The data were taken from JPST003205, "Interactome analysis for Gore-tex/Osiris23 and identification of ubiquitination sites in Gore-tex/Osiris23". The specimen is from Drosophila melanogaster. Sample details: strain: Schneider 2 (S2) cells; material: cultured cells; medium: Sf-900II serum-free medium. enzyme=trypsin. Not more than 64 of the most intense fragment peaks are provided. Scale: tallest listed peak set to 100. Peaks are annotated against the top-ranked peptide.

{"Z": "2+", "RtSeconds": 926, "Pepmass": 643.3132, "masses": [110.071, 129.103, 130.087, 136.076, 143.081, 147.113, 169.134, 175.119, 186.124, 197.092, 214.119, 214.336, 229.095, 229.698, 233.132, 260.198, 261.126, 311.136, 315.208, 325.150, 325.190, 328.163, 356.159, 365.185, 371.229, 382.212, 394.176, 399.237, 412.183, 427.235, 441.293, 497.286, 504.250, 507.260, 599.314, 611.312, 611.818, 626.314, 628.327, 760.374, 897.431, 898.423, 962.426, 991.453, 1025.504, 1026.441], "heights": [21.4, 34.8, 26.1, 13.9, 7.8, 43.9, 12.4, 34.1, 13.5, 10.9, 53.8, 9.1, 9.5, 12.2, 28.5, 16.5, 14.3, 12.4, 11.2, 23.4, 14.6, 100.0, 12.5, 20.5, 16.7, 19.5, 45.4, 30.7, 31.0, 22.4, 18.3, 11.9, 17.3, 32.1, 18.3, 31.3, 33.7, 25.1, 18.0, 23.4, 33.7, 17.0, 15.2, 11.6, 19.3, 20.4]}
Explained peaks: y1 (147.113), y2 (260.198), y6 (760.374), y7 (897.431), y8 (1025.504), b2 (261.126), b8 (1026.441), y1-H2O (129.103), y1-NH3 (130.087), y3-H2O (371.229), y5-H2O (628.327), y8-H2O++ (504.250), b3-CH4SO (325.190), a2 (233.132), prec-CH4SO++ (611.312), immonium H (110.071), prec-CH4SO++ 13C (611.818)
Suggested sequence: M(ox)LQHNEQELK (prob. 99%)
Modified residues: oxidation on M1; Calculated monoisotopic mass: 1284.6132 Da; Share of listed intensity explained: 39%; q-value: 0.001; Protein match: Formin-like protein (Frl, Q9VUC6); Location: 547-556; Precursor neutral mass: 1284.612 Da; Residues the ladder does not order: M1-L2, N5-E8